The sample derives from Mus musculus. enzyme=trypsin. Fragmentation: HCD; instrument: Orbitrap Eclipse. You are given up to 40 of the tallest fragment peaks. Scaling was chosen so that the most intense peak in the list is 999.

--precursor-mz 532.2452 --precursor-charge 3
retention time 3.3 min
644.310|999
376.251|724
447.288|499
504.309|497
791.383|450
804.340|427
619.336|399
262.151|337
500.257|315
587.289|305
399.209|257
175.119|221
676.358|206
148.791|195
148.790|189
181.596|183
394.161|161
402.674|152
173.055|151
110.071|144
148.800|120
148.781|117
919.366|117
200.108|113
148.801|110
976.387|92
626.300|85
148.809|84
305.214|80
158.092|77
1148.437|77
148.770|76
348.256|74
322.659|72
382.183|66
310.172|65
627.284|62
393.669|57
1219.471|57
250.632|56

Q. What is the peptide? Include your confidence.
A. [+304.2071]-AAGDGDC[+57.0215]GSTHSR
Estimated probability: 99%
Alternative assignments: none found

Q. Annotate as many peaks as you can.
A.
175.119,y1
262.151,y2
399.209,y3
200.108,y3++
500.257,y4
250.632,y4++
587.289,y5
644.310,y6
322.659,y6++
804.340,y7
402.674,y7++
919.366,y8
976.387,y9
1148.437,y11
1219.471,y12
376.251,b1
447.288,b2
504.309,b3
619.336,b4
676.358,b5
791.383,b6
158.092,y1-NH3
382.183,y3-NH3
626.300,y6-H2O
627.284,y6-NH3
393.669,y7-H2O++
394.161,y7-NH3++
348.256,a1
173.055,internal-GD
110.071,immonium H
305.214,intact tag

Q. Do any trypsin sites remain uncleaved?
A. Count: 0.

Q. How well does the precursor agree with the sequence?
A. Error in ppm: +0.7 (calculated m/z 532.2448).